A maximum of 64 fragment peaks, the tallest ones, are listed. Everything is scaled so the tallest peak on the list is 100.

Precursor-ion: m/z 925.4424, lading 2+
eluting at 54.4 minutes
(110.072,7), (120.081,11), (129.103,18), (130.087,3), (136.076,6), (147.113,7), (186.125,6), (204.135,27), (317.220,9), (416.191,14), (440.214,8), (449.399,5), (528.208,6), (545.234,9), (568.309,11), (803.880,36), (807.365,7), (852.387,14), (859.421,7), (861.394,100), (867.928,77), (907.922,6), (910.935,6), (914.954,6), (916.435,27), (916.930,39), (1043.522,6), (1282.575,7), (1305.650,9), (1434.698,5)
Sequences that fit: unassigned
Observed mass: 1848.870 Da

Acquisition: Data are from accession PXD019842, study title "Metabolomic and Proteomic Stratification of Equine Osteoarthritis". The biological source of the sample is Equus caballus. Conditions of this sample: material: synovial fluid; extract: ProteoMiner depleted. Digested with trypsin. The data come from Q Exactive.